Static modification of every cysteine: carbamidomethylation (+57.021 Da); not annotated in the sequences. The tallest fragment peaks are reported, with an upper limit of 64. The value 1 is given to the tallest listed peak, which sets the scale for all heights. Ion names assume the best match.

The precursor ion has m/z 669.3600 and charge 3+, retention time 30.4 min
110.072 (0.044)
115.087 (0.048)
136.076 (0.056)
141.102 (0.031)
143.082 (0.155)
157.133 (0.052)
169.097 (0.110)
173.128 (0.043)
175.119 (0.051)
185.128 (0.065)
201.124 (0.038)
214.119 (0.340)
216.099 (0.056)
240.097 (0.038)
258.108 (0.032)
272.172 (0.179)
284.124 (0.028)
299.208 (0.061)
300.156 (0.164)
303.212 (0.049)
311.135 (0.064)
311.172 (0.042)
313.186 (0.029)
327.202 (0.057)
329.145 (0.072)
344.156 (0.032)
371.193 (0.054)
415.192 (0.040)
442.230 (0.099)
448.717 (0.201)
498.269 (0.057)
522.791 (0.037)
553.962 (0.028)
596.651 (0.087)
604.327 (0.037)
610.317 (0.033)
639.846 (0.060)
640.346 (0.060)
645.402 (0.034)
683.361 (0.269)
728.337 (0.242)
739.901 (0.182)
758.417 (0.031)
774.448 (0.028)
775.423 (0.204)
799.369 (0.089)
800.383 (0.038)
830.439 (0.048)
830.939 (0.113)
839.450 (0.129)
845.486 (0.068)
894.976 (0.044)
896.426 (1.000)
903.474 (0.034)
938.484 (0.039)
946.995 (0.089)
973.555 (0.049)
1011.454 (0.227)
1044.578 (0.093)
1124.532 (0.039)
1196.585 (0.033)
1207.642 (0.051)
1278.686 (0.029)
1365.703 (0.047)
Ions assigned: 303.21 [y2]; 645.40 [y5]; 774.45 [y6]; 845.49 [y7]; 973.56 [y8]; 1044.58 [y9]; 522.79 [y9++]; 1207.64 [y10]; 604.33 [y10++]; 1278.69 [y11]; 639.85 [y11++]; 1365.70 [y12]; 683.36 [y12++]; 739.90 [y13++]; 775.42 [y14++]; 839.45 [y15++]; 903.47 [y16++]; 947.00 [y17++]; 201.12 [b2]; 830.44 [y15-H2O++]; 830.94 [y15-NH3++]; 894.98 [y16-NH3++]; 938.48 [y17-NH3++]; 311.17 [b3-H2O]; 173.13 [a2]; 311.14 [int. QAE-H2O]; 313.19 [int. QAL]; 329.15 [int. QAE]; 344.16 [int. SQQ]; 415.19 [int. SQQA]; 136.08 [imm Y]; 640.35 [y11++ M+1]
Possible sequences:
1) ISQQALSAYAQAEKVDRK (0.99)
Modifications: none; Calculated mass: 2005.0593 Da; Precursor mass error: -0.5 ppm; Protein: Tetratricopeptide repeat protein 5 (TTC5, Q8N0Z6); Residues: 202-219; Observed mass: 2005.058 Da; Order taken from the database: K14-D16, R17-K18

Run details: This sample is of Homo sapiens origin. Digestion enzyme: trypsin. Peptides were fragmented with HCD.